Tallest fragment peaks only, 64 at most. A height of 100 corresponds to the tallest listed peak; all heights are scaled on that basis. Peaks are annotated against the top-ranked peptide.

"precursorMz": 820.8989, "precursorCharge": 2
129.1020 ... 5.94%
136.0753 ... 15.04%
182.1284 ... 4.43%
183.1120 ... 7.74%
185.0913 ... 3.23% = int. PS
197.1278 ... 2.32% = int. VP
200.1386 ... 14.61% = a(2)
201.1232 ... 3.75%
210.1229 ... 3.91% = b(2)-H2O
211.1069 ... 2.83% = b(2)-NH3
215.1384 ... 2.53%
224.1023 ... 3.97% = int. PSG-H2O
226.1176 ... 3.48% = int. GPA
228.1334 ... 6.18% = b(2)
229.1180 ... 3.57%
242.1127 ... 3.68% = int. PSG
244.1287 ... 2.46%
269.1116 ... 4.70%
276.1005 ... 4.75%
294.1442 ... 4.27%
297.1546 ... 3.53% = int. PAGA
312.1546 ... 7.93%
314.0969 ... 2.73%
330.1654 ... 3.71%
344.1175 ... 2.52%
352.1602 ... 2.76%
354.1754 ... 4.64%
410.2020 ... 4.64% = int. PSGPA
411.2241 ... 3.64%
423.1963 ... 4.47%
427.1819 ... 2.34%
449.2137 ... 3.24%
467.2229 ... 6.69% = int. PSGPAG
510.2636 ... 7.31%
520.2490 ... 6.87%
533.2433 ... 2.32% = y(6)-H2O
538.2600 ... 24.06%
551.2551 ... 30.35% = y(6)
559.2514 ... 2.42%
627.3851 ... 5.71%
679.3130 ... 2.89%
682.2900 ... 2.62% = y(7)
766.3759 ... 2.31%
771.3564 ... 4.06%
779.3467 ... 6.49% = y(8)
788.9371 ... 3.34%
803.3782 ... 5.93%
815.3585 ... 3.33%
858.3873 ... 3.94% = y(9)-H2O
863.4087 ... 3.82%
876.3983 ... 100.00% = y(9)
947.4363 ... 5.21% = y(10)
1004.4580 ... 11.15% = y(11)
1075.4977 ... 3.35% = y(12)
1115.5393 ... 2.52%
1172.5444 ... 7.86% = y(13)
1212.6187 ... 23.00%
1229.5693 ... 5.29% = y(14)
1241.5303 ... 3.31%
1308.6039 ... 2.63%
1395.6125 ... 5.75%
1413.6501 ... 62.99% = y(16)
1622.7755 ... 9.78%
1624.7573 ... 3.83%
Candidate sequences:
  QVPSGPAGAPPMPGGPHS (95%)
  VQPSGPAGAPPMPGGPHS (5%)
These differ by one swap of neighbours.
Precursor error: +3.4 ppm
Backbone bonds with an ion: 10 of 17
Protein's organism: Mus musculus
Order not shown by the fragments: Q1-V2, P3-S4, P13-S18

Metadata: Sample source (organism): Mus musculus. FACS-sorted cells or tissue homogenised in 6 M guanidine HCl, 80% acetonitrile precipitation, HLB µElution SPE, reduction and alkylation; nano-flow LC-MS/MS on Q Exactive Plus, data-dependent acquisition, PEAKS identification. Digestion: none; peptides measured without protease treatment.